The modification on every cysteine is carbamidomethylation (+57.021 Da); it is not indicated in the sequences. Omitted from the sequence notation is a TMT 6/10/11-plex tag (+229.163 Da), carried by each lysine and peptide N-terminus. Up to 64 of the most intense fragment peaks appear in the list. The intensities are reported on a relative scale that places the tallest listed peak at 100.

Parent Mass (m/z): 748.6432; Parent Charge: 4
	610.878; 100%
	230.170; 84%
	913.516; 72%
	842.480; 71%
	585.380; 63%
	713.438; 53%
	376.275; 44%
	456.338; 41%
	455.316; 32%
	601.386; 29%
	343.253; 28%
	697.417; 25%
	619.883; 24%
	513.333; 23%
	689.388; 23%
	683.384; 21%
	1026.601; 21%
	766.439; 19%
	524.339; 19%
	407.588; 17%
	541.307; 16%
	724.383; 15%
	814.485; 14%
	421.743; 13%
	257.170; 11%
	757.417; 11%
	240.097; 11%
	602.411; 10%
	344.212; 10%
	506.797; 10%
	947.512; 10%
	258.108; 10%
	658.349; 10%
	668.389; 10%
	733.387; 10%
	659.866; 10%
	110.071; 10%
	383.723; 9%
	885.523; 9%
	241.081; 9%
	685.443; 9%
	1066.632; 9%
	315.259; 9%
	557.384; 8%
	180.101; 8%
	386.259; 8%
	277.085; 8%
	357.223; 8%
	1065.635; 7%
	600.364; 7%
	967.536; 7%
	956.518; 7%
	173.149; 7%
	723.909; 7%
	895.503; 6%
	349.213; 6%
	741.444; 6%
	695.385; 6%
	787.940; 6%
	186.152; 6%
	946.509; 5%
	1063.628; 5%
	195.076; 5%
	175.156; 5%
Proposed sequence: LLEQEALM[Oxidation]EQQDPKS[Phospho]PSHK, near certain
Chemical formula: C118[13C]12H215N29[15N]3O43PS; Error: +1.5 ppm; Matched intensity: 69%; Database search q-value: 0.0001; From protein: Formin-like protein 2 (FMNL2, Q96PY5); Organism: Homo sapiens; Neutral mass: 2990.544 Da; Order taken from the database: M8-D12, P13-S15
Peaks accounted for:
| m/z | ion |
|---|---|
| 110.07 | imm(H) |
| 230.17 | tag ion |
| 240.10 | int(EQ-H2O) |
| 257.17 | y2 2+ |
| 258.11 | int(EQ) |
| 277.09 | int(M[Oxidation]E) |
| 315.26 | a1 |
| 343.25 | b1 |
| 349.21 | y4 2+ |
| 376.28 | y1 |
| 383.72 | y5-H3PO4 2+ |
| 455.32 | int(PK) |
| 456.34 | b2 |
| 513.33 | y2 |
| 557.38 | a3 |
| 585.38 | b3 |
| 600.36 | y3 |
| 610.88 | y7-H3PO4 2+ |
| 659.87 | y7 2+ |
| 668.39 | y8-H3PO4 2+ |
| 685.44 | a4 |
| 697.42 | y4 |
| 713.44 | b4 |
| 766.44 | y5-H3PO4 |
| 814.49 | a5 |
| 842.48 | b5 |
| 885.52 | a6 |
| 895.50 | b6-H2O |
| 913.52 | b6 |
| 1026.60 | b7 |

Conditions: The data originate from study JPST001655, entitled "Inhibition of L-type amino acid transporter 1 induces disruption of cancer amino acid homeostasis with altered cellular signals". The biological material was derived from Homo sapiens. Conditions of this sample: material: biliary tract cancer cells; strain: KKU-100; time: 15 min; extract: Fe(III)-IMAC phosphopeptide enrichment. The proteins had been digested by trypsin. Acquisition instrument: Q Exactive.